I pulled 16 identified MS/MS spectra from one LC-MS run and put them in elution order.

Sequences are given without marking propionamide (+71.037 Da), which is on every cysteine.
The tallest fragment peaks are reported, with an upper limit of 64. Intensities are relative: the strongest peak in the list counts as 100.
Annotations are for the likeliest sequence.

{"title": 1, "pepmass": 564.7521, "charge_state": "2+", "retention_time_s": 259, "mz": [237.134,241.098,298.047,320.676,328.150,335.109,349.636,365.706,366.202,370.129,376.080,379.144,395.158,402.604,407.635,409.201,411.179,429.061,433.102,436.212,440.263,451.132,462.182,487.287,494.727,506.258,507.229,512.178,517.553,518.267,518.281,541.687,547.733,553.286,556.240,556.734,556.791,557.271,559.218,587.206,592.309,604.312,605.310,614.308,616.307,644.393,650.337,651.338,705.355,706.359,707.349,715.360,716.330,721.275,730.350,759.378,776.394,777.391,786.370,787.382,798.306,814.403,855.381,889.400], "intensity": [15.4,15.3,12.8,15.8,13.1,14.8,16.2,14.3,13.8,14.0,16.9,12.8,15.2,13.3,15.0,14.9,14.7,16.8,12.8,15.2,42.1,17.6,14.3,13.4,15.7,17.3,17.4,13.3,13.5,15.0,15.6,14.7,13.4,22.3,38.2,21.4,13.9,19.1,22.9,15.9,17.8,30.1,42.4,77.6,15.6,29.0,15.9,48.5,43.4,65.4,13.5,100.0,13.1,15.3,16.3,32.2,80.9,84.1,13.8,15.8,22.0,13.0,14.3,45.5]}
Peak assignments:
y(4)+	440.263
y(5)+ +C	614.308
y(6)+ +T	715.360
y(7)+ +C	889.400
precursor-NH3++	556.240
First choice: (-17.03)-QQCTCHVGK (firm)
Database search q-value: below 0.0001
Protein: IgGFc-binding protein (FCGBP, Q9Y6R7)
Protein's organism: Homo sapiens
Residues whose order the peaks leave open: Q1-Q2, H6-K9

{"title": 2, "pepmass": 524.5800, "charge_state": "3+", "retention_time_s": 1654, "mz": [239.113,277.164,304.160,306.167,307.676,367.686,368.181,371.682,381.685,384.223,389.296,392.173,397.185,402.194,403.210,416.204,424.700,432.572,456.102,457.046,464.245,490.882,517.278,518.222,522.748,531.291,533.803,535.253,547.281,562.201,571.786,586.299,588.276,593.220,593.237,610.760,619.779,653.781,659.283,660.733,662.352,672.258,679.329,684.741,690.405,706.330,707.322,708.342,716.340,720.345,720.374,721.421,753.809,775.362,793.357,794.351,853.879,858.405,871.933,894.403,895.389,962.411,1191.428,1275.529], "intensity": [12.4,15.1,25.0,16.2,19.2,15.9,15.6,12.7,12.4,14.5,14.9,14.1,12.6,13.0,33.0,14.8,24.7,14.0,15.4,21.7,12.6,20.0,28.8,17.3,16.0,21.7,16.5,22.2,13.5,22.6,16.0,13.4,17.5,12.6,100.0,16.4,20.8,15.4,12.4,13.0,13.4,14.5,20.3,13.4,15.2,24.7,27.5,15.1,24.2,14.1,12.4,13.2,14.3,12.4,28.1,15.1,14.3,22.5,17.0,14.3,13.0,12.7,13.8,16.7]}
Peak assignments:
y(2)+ +ER	304.160
y(4)+ +CD	593.237
y(5)+ +I	706.330
y(6)+ +S	793.357
y(6)++	397.185
y(7)+ +T	894.403
y(10)+ +SFM(+15.99)	1275.529
b(4)+	384.223
b(5)+ +F	531.291
b(7)-NH3++	381.685
b(8)-H2O++	424.700
First choice: KPASFM(+15.99)TSICDER (firm)
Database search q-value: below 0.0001
Protein: ATP-citrate synthase (ACLY, P53396)
Residues: 836-848
Protein's organism: Homo sapiens
Residues whose order the peaks leave open: K1-A3, C10-D11, E12-R13

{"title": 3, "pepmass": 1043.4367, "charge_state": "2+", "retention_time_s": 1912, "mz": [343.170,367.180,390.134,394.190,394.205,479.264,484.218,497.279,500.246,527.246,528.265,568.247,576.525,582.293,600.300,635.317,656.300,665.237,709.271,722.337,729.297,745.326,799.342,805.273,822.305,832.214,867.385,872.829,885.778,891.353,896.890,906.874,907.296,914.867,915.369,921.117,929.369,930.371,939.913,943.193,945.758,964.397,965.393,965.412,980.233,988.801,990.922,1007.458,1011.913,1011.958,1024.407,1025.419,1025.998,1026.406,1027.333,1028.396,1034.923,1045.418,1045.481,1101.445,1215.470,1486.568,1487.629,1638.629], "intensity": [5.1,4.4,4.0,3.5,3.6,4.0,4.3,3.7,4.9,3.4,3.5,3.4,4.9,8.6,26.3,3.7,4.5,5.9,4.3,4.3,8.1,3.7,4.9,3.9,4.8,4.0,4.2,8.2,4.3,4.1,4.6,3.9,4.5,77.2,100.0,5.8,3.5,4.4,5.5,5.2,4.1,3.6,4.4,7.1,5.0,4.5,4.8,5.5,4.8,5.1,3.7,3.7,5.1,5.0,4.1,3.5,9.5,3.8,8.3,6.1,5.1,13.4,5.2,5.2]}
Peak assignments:
y(3)+ +YCK	484.218
y(10)+	1215.470
y(12)+ +PC	1486.568
y(16)++	914.867
y(17)++ +V	964.397
b(7)+	600.300
b(5)-H2O+	394.205
b(7)-H2O+	582.293
precursor-NH3++	1034.923
y(16)++ 13C	915.369
First choice: GTVPGSTPCDPNSGSCYCK (good)
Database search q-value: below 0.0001
Protein: Laminin subunit beta-2 (LAMB2, P55268)
Residues: 476-494
Protein's organism: Homo sapiens
Residues whose order the peaks leave open: G1-T2, P4-T7, P8-C9, D10-C16, Y17-K19

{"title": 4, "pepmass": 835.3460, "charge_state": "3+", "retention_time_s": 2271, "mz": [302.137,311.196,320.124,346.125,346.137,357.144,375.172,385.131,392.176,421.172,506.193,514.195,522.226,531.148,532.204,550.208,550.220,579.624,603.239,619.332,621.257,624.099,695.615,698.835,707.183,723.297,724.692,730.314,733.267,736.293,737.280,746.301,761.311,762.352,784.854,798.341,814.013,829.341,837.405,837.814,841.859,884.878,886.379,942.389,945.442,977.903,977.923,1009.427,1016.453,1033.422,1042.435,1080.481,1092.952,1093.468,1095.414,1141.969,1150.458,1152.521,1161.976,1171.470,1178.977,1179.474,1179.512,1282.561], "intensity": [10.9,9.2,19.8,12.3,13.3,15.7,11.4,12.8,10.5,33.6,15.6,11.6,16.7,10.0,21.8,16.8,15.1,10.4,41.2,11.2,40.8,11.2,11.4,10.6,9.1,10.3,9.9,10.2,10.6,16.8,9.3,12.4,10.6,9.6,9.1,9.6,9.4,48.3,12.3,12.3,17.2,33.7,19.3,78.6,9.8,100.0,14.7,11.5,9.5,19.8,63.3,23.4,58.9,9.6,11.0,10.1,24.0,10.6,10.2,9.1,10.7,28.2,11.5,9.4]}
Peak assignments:
y(8)+	1009.427
y(9)+ +A	1080.481
y(16)++	884.878
y(17)++ +D	942.389
y(18)++ +A	977.903
y(19)++ +E	1042.435
y(20)++ +T	1092.952
y(21)++ +D	1150.458
y(22)++ +G	1178.977
b(3)+ +FGD	320.124
b(4)+ +T	421.172
b(5)+ +E	550.220
b(6)+ +A	621.257
b(7)+ +D	736.293
b(11)+	1095.414
b(22)++	1179.474
y(8)-CH4SO+	945.442
y(19)-H2O++	1033.422
y(21)-NH3++	1141.969
b(5)-H2O+	532.204
b(6)-H2O+	603.239
precursor-CH4SO+++	814.013
precursor-H2O+++	829.341
internal-TEA	302.137
internal-DTE	346.125
First choice: FGDTEADSSNAEEAAM(+15.99)QDHSTFK (firm)
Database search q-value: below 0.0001
Protein: DmX-like protein 2 (DMXL2, Q8TDJ6)
Residues: 1280-1302
Protein's organism: Homo sapiens
Residues whose order the peaks leave open: S8-A11, E12-A14, M16-F22

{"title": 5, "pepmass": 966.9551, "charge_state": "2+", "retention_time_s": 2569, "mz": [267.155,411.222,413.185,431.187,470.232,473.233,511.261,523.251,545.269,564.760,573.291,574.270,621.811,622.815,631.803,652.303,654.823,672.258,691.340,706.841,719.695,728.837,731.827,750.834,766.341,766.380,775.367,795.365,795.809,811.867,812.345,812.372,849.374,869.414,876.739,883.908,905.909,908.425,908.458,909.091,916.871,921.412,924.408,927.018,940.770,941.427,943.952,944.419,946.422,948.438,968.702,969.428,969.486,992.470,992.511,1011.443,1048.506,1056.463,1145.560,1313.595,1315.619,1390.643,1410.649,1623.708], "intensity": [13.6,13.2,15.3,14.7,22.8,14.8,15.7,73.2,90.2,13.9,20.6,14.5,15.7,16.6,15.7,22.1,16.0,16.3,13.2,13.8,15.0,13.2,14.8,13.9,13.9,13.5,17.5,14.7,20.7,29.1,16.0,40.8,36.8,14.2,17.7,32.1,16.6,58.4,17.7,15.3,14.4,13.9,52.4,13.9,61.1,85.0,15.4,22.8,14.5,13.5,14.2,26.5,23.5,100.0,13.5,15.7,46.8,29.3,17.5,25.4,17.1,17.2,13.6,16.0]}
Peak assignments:
y(5)+	545.269
y(9)+	941.427
y(10)+ +D	1056.463
y(13)+ +ASV	1313.595
y(14)+ +P	1410.649
y(16)++ +PD	811.867
b(6)+	523.251
b(8)+ +PA	691.340
b(11)+ +SVD	992.470
y(4)-NH3+	431.187
y(9)-NH3+	924.408
y(16)++ 13C	812.372
First choice: APAAPDPASVDPPSDPSADR (good)
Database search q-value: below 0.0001
Protein: APC membrane recruitment protein 2 (AMER2, Q8N7J2)
Residues: 342-361
Protein's organism: Homo sapiens
Residues whose order the peaks leave open: A1-A4, P5-D6, S9-V10, P12-D15, P16-R20

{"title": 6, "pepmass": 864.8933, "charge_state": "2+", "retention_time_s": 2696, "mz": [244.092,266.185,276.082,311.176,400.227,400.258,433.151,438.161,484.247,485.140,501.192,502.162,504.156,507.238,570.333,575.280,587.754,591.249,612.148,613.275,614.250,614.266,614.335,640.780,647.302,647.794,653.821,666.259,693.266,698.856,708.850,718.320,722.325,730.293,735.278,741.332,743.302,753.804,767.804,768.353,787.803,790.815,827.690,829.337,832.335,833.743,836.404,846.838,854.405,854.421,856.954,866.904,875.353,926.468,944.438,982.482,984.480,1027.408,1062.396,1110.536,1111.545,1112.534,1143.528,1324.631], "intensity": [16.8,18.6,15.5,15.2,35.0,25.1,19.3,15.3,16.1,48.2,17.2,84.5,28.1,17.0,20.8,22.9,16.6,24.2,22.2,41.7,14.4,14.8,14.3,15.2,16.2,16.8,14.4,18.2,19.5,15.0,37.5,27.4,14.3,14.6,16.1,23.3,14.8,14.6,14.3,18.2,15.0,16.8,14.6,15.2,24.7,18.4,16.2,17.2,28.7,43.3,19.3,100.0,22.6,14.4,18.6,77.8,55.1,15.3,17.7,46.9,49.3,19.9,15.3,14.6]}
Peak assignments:
y(4)+	613.275
y(5)+ +Q	741.332
y(6)+ +L	854.421
y(8)+ +GA	982.482
y(9)+ +Q	1110.536
y(11)+ +DV	1324.631
b(8)+	875.353
y(6)-H2O+	836.404
y(11)-H2O++	653.821
b(4)-H2O+	502.162
y(9)+ 13C	1111.545
First choice: EM(+15.99)QDVQGALQCYTR (good)
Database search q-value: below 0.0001
Protein: UDP-N-acetylglucosamine--peptide N-acetylglucosaminyltransferase 110 kDa subunit (OGT, O15294)
Residues: 407-420
Protein's organism: Homo sapiens
Residues whose order the peaks leave open: E1-Q3, D4-V5, G7-A8, C11-R14

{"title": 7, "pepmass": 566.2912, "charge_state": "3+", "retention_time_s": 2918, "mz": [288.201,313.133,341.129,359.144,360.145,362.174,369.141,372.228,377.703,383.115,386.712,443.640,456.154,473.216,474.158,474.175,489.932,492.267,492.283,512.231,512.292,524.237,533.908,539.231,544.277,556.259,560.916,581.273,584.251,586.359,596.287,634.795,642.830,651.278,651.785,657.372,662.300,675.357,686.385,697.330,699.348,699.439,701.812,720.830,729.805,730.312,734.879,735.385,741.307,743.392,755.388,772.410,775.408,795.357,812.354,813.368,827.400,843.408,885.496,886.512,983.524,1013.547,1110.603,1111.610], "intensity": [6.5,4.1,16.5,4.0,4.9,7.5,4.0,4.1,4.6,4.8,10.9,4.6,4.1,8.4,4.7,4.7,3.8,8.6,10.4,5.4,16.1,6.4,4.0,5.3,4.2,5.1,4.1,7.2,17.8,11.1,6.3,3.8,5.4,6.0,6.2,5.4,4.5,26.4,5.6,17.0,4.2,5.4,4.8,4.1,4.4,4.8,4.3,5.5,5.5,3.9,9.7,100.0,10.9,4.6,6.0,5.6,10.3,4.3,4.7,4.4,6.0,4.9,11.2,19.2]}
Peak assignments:
y(4)+	512.292
y(5)+ +Y	675.357
y(6)+ +P	772.410
y(6)++	386.712
y(7)+ +L	885.496
y(8)+ +Q	1013.547
y(9)+ +P	1110.603
y(10)++ +C	642.830
y(12)++ +PS	734.879
b(7)+	812.354
y(6)-NH3+	755.388
y(6)-H2O++	377.703
internal-PYT	362.174
internal-PSCPQ	584.251
internal-PSCPQL	697.330
y(12)++ 13C	735.385
First choice: IDPSCPQLPYTVHR (firm)
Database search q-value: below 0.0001
Protein: Long-chain-fatty-acid--CoA ligase ACSBG1 (ACSBG1, Q96GR2)
Residues: 94-107
Protein's organism: Homo sapiens
Residues whose order the peaks leave open: I1-D2, P3-S4, T11-R14

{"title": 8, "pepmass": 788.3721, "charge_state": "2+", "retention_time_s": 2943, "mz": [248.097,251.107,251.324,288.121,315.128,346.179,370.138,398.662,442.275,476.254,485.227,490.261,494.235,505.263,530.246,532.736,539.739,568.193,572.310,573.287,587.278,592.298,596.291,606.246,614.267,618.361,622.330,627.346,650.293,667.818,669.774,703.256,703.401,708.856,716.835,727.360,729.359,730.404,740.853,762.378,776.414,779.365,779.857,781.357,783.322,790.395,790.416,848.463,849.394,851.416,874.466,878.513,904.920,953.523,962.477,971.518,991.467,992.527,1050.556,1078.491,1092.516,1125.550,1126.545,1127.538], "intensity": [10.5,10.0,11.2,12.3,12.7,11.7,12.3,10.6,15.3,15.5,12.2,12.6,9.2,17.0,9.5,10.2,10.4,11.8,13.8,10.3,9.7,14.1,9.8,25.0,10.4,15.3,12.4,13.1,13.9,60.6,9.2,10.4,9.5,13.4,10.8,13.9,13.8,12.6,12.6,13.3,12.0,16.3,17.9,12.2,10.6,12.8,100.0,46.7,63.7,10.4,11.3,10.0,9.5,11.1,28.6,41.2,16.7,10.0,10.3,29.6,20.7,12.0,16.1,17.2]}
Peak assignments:
y(5)+	505.263
y(9)+	849.394
y(10)+ +I	962.477
y(11)+ +Y	1125.550
b(4)+	614.267
b(5)+ +I	727.360
precursor-H2O++	779.365
precursor-NH3++	779.857
y(11)+ 13C	1126.545
First choice: LCYYIGATDDAATK (good)
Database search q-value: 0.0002
Protein: Mesencephalic astrocyte-derived neurotrophic factor (MANF, P55145)
Residues: 74-87
Protein's organism: Homo sapiens
Residues whose order the peaks leave open: L1-Y3, G6-D9, D10-K14

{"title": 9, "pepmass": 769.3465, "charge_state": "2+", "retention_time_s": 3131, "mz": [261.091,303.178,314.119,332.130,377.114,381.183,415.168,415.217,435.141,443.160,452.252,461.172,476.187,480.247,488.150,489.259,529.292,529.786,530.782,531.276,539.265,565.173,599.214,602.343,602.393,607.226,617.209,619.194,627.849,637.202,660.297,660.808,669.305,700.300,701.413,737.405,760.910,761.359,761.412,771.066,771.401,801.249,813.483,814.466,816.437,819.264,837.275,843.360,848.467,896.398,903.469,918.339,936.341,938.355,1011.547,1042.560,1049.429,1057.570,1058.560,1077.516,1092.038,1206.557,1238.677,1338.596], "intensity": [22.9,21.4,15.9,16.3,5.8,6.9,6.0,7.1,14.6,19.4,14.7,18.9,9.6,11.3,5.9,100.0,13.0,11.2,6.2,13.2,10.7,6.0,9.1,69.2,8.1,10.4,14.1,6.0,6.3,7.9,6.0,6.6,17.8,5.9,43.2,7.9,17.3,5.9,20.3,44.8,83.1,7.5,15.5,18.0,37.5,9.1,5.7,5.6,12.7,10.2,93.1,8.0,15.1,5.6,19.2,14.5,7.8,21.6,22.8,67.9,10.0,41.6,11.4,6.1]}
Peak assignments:
y(2)+ +QR	303.178
y(3)+ +W	489.259
y(4)+ +I	602.343
y(5)+ +V	701.413
y(6)+ +D	816.437
y(7)+ +S	903.469
y(8)+ +C	1077.516
y(8)++	539.265
y(9)+ +E	1206.557
y(10)++ +M	669.305
b(3)+ +EAM	332.130
b(4)+ +E	461.172
b(7)+ +CSD	837.275
b(8)+ +V	936.341
b(9)+ +I	1049.429
y(10)-H2O++	660.297
b(3)-H2O+	314.119
b(4)-H2O+	443.160
b(5)-H2O+	617.209
b(7)-H2O+	819.264
b(8)-H2O+	918.339
internal-ME	261.091
internal-CSD	377.114
internal-SDVI	415.217
internal-MEC	435.141
First choice: EAMECSDVIWQR (firm)
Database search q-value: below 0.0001
Protein: LanC-like protein 2 (LANCL2, Q9NS86)
Residues: 346-357
Protein's organism: Homo sapiens
Residues whose order the peaks leave open: E1-A2, Q11-R12

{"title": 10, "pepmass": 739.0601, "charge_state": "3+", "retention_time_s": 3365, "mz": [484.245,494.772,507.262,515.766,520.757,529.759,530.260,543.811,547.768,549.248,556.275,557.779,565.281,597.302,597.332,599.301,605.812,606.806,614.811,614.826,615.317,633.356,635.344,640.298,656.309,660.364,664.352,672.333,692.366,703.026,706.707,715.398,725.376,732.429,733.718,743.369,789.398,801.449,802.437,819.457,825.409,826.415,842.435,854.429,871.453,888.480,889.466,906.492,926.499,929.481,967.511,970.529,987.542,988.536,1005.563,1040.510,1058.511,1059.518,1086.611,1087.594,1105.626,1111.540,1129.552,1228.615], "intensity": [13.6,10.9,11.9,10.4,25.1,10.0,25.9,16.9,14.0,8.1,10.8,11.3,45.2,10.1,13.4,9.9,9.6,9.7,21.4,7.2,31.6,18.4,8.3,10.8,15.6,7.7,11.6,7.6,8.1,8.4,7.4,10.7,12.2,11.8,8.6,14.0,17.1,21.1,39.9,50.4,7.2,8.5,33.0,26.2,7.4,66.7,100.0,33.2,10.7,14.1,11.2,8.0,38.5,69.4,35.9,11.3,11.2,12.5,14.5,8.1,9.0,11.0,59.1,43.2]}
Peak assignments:
y(7)+	635.344
y(9)+ +PR	888.480
y(10)+ +V	987.542
y(11)+ +V	1086.611
y(11)++	543.811
b(7)+	692.366
b(10)+ +WNH	1129.552
b(10)++	565.281
b(11)+ +V	1228.615
b(11)++	614.811
b(12)++ +V	664.352
y(9)-NH3+	871.453
y(10)-NH3+	970.529
y(13)-H2O++	660.364
b(10)-H2O+	1111.540
b(10)-H2O++	556.275
b(11)-H2O++	605.812
b(11)++ 13C	615.317
First choice: GSLIGTYWNHVVPRGTASATK (good)
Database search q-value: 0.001
Protein: Tectonin beta-propeller repeat-containing protein 2 (TECPR2, O15040)
Residues: 1102-1122
Protein's organism: Homo sapiens
Residues whose order the peaks leave open: G1-Y7, W8-H10, P13-R14, G15-K21

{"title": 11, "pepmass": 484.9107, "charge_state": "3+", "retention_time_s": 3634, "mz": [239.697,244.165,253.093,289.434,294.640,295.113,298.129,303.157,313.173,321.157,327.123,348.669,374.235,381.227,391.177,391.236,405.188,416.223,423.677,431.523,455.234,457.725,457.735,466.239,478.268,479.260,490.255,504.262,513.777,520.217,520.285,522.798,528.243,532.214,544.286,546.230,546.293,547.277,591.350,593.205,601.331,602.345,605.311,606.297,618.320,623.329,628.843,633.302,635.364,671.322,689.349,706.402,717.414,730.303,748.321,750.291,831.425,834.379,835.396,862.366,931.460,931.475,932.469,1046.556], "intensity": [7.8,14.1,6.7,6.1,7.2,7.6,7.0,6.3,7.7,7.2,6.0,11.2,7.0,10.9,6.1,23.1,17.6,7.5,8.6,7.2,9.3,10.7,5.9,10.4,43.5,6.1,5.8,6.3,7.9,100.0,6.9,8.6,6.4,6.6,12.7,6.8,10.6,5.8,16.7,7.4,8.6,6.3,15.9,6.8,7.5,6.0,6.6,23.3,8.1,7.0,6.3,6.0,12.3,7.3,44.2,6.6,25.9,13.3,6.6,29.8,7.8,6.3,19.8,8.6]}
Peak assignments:
y(7)+	835.396
y(11)++	606.297
b(5)+	547.277
b(6)+ +A	618.320
b(7)+ +A	689.349
b(9)+ +IE	931.475
First choice: LQAFSAAIESCNK (good)
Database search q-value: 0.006
Protein: Peptidyl-prolyl cis-trans isomerase FKBP4 (FKBP4, Q02790)
Residues: 332-344
Protein's organism: Homo sapiens
Residues whose order the peaks leave open: L1-Q2, A3-S5, I8-E9, S10-K13

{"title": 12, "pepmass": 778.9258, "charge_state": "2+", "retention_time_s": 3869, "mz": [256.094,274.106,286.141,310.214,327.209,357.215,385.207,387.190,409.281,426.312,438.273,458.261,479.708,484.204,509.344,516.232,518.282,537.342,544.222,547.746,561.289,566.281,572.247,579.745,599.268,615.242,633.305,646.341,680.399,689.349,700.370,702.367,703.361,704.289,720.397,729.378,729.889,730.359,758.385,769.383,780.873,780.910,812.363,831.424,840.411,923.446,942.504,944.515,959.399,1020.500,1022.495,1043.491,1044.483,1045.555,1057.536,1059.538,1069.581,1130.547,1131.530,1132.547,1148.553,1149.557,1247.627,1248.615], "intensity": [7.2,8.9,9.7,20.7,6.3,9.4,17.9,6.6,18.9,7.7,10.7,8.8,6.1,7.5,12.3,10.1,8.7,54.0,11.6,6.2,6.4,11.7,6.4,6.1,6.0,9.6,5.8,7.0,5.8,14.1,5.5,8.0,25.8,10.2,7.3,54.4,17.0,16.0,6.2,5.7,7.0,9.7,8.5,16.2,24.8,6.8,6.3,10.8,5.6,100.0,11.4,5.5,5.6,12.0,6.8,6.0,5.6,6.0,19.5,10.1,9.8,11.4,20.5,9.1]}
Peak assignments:
y(5)+	561.289
y(7)+ +GA	689.349
y(9)+ +SF	923.446
y(10)+ +P	1020.500
y(11)+ +Q	1148.553
y(12)+ +V	1247.627
y(14)++ +PI	729.378
b(3)+ +VPI	310.214
b(4)+ +V	409.281
b(5)+ +Q	537.342
y(11)-H2O+	1130.547
y(11)-NH3+	1131.530
a(5)+	509.344
internal-DLG	286.141
internal-PIVQ	438.273
y(11)+ 13C	1149.557
First choice: VPIVQPSFGAEDLGK (firm)
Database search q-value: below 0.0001
Protein: Dystonin (DST, Q03001)
Residues: 4395-4409
Protein's organism: Homo sapiens
Residues whose order the peaks leave open: P2-I3, S7-F8, G9-A10, E11-K15

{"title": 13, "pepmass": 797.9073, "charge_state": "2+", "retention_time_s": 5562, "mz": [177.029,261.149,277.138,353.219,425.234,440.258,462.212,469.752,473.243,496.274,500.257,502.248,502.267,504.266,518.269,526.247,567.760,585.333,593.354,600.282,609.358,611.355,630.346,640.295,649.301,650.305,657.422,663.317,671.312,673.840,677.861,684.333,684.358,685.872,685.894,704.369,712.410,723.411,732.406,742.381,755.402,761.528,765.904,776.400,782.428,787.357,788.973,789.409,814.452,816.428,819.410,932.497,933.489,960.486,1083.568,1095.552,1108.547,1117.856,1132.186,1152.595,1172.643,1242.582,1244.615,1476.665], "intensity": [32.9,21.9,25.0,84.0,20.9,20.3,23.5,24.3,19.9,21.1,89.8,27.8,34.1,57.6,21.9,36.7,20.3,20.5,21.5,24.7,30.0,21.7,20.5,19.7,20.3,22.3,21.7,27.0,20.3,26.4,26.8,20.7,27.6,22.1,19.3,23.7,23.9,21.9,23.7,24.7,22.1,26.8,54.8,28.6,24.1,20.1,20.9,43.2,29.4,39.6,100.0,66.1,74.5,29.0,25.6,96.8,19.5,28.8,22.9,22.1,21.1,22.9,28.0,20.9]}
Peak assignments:
y(7)+	819.410
y(13)++	684.333
b(7)+	663.317
b(8)+ +L	776.400
b(9)+ +R	932.497
b(10)++ +A	502.267
First choice: NLFGSGSLRASESNR (good)
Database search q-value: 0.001
Protein: Kinesin-like protein KIF1A (KIF1A, Q12756)
Residues: 1306-1320
Protein's organism: Homo sapiens
Residues whose order the peaks leave open: N1-L2, F3-S7, S11-R15

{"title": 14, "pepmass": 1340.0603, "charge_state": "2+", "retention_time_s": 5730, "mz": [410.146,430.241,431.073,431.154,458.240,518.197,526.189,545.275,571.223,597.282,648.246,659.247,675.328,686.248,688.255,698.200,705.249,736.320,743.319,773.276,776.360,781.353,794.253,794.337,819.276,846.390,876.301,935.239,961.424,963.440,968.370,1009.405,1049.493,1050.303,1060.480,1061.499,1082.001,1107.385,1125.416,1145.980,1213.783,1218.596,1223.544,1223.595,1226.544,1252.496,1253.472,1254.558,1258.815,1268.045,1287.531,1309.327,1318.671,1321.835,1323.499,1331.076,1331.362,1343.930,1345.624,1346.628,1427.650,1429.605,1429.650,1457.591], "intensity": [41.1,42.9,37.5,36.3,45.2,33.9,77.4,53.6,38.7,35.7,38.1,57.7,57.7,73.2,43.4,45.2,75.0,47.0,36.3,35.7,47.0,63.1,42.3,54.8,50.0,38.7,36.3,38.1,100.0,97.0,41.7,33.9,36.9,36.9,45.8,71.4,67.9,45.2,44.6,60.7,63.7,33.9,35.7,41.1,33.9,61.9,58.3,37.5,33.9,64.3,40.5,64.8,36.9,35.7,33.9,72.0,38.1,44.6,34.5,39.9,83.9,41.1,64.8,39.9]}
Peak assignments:
y(3)+ +PWK	430.241
y(4)+ +D	545.275
y(7)+ +ATE	846.390
y(8)+ +D	961.424
y(9)+ +V	1060.480
y(10)+ +Y	1223.544
y(12)+ +GF	1427.650
b(7)+	819.276
b(12)+	1252.496
b(6)-H2O+	686.248
precursor-H2O++	1331.076
First choice: GEDESWDFGTGAGFYVDATEDPWK (good)
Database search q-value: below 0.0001
Protein: S-formylglutathione hydrolase (ESD, P10768)
Residues: 92-115
Protein's organism: Homo sapiens
Residues whose order the peaks leave open: G1-D7, F8-A12, G13-F14, A18-E20, P22-K24

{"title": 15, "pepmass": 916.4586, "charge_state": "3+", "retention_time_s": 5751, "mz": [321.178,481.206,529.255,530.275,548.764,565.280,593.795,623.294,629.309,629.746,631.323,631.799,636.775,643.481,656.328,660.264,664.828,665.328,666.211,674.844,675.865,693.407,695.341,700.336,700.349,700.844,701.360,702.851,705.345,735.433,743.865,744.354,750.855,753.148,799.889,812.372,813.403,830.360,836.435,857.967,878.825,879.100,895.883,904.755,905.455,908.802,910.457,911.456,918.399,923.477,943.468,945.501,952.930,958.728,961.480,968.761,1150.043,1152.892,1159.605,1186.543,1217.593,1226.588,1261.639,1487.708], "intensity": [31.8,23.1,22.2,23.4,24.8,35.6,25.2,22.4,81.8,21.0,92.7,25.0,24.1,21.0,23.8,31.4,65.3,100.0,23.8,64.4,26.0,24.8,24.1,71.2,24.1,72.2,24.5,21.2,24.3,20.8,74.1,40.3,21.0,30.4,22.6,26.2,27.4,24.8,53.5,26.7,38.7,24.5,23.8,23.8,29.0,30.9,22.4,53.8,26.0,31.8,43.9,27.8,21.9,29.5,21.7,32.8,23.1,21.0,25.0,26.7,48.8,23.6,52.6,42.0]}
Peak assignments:
y(11)+	1261.639
y(11)++	631.323
y(12)++ +S	674.844
b(11)++	565.280
b(12)++ +G	593.795
b(13)++ +A	629.309
b(14)++ +A	664.828
b(15)++ +A	700.349
b(16)++ +S	743.865
y(13)-H2O++	701.360
precursor-H2O+++	910.457
b(14)++ 13C	665.328
First choice: RLSLESEGAGEGAAASPELSALEEAFR (good)
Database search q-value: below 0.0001
Protein: Tubulin polymerization-promoting protein (TPPP, O94811)
Residues: 30-56
Protein's organism: Homo sapiens
Residues whose order the peaks leave open: R1-E11, P17-R27

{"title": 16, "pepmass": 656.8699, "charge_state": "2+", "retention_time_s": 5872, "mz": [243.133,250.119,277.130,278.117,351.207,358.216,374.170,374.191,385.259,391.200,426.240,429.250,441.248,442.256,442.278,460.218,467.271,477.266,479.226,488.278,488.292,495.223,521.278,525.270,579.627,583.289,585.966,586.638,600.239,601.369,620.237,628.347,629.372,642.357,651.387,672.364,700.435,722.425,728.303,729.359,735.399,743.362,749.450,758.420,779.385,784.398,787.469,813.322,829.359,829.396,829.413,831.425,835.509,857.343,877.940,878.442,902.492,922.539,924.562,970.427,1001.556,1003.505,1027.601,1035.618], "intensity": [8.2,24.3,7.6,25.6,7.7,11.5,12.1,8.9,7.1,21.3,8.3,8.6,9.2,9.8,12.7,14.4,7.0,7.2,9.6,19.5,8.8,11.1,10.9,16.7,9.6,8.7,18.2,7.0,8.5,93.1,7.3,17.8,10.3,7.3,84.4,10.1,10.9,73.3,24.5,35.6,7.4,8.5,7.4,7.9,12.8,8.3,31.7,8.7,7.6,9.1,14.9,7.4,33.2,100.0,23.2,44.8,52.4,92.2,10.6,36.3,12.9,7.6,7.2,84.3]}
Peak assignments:
y(3)+ +FFK	441.248
y(5)+ +PL	651.387
y(6)+ +A	722.425
y(7)+ +L	835.509
y(8)+ +S	922.539
y(9)+ +L	1035.618
b(2)+ +NY	278.117
b(3)+ +L	391.200
b(3)-NH3+	374.170
b(4)-H2O+	460.218
b(9)-H2O+	1001.556
a(2)+	250.119
internal-PLF	358.216
internal-APLF	429.250
First choice: NYLSLAPLFFK (firm)
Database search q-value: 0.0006
Protein: AP-3 complex subunit delta-1 (AP3D1, O14617)
Residues: 217-227
Protein's organism: Homo sapiens
Residues whose order the peaks leave open: N1-Y2, P7-L8, F9-K11

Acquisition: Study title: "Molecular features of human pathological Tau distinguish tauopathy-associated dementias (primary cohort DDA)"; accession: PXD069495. organism=Homo sapiens. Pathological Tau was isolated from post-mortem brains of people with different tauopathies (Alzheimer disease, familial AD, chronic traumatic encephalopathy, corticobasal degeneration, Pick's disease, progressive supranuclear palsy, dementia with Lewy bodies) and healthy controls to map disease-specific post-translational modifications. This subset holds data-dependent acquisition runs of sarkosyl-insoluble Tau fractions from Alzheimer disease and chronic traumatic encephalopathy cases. The protease used was trypsin. Mass spectrometer: timsTOF Pro.